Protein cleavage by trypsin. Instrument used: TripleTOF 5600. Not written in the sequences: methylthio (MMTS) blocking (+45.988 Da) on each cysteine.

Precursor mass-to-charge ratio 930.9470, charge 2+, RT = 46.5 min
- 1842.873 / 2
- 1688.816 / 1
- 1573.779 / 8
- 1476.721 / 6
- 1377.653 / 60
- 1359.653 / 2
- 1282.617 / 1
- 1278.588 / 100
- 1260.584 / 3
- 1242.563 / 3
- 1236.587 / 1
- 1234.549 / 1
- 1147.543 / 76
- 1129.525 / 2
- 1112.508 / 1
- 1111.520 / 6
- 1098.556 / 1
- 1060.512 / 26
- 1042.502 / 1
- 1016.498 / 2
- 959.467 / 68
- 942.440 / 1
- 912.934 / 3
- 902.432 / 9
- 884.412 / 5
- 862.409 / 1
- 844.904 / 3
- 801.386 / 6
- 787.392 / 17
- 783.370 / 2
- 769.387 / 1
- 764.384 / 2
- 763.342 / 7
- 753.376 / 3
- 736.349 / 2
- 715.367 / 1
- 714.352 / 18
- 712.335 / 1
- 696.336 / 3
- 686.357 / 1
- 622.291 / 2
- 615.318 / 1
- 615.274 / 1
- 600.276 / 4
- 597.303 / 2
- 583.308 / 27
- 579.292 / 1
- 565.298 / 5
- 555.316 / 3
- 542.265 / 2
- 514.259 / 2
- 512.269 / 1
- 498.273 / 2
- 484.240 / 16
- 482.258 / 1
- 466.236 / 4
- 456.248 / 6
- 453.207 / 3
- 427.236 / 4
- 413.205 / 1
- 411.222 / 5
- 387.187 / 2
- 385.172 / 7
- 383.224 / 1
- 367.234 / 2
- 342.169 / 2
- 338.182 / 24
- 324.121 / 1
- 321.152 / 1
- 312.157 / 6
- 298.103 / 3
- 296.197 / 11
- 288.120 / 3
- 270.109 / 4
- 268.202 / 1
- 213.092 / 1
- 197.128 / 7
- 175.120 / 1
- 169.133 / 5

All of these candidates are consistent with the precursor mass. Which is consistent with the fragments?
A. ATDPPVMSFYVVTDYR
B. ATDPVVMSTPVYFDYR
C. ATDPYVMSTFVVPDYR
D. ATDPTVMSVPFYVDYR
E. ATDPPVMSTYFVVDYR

B; ATDPVVMSTPVYFDYR.

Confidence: confident
Interpreted peaks:
  169.133 internal PV-CO
  175.120 y1
  197.128 internal PV
  213.092 internal DP
  270.109 b3-H2O
  288.120 b3
  296.197 internal PVV
  312.157 internal DPV
  321.152 y2-NH3
  338.182 y2
  385.172 b4
  411.222 internal DPVV
  413.205 internal TDPV
  427.236 internal PVVM
  453.207 y3
  456.248 a5
  466.236 b5-H2O
  484.240 b5
  555.316 a6
  565.298 b6-H2O
  583.308 b6
  600.276 y4
  615.318 internal PVVMST
  622.291 internal PVYFD
  686.357 a7
  696.336 b7-H2O
  714.352 b7
  715.367 b7 isotope
  763.342 y5
  783.370 b8-H2O
  787.392 y13++
  801.386 b8
  844.904 y14++
  862.409 y6
  884.412 b9-H2O
  902.432 b9
  942.440 y7-NH3
  959.467 y7
  1042.502 y8-H2O
  1060.512 y8
  1098.556 b11
  1129.525 y9-H2O
  1147.543 y9
  1260.584 y10-H2O
  1278.588 y10
  1359.653 y11-H2O
  1377.653 y11
  1476.721 y12
  1573.779 y13
  1688.816 y14